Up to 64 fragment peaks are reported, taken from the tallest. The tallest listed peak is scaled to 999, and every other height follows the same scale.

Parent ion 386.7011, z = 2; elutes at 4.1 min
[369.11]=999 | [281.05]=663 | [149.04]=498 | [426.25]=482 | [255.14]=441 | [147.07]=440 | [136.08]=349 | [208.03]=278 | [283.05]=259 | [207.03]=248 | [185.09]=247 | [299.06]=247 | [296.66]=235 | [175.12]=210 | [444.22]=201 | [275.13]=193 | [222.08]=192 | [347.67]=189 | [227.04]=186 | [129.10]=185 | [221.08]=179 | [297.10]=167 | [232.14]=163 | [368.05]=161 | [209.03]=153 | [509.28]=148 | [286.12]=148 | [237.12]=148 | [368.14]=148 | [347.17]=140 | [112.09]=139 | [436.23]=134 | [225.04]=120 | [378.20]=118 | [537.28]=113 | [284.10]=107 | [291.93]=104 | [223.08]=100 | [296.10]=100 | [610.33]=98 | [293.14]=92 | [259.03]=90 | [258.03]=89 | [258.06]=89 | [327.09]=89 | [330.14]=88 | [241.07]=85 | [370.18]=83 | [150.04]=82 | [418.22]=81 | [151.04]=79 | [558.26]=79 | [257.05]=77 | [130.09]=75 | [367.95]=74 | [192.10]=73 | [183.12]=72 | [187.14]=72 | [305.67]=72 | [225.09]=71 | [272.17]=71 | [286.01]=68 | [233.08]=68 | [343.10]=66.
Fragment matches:
ion	m/z
R-NH3 immonium	112.09
y_1	175.12
a_2	187.14
y_2	232.14
y_3-NH3	330.14
y_3	347.17
y_4	444.22
y_5	558.26
Assignment: LTNPN(deam)GR
How sure: 85%
Competing matches: another sequence or form [15%]
Modified residues: deamidation on N5; Chemical formula: C31H53N11O12; Calculated mass: 771.3875 Da; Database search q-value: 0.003; Neutral mass: 771.388 Da

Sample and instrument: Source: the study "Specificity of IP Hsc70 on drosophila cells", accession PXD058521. Organism: Drosophila melanogaster. Recorded for this sample: material: cells. Proteins were subjected to digestion with trypsin. The peptide ions were fragmented by HCD; the mass spectrometer was Q Exactive HF.